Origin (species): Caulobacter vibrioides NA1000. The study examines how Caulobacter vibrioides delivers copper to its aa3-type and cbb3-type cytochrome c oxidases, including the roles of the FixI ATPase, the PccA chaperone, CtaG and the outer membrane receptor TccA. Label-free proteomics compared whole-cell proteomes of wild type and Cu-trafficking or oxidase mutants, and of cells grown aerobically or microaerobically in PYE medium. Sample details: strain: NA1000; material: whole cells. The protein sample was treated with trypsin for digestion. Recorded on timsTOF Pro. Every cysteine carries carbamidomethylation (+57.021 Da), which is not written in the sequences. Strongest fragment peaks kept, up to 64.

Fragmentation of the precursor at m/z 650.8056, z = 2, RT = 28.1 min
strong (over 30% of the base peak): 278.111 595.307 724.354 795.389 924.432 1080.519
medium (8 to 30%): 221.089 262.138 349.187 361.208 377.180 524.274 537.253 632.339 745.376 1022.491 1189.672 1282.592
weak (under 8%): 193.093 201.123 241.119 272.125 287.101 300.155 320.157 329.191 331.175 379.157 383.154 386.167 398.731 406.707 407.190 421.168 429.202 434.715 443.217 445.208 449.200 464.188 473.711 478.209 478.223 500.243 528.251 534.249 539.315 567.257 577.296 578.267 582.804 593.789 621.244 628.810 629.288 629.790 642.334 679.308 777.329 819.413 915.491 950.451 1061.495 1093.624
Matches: {"GYGVEAEAYVDK": 0.99}
Modified residues: none
Elemental formula: C58H85N13O21
Precursor mass error: -1.3 ppm
Intensity explained: 60%
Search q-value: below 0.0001
Organism: Caulobacter vibrioides
Peak labels: 221.089 b2, 262.138 y2, 272.125 internal-AEA, 278.111 b3, 300.155 internal-VEA, 320.157 internal-YGV, 349.187 a4, 361.208 y3, 377.180 b4, 449.200 internal-YGVE, 524.274 y4, 577.296 y5-18, 595.307 y5, 724.354 y6, 777.329 b8, 795.389 y7, 924.432 y8, 1080.519 y10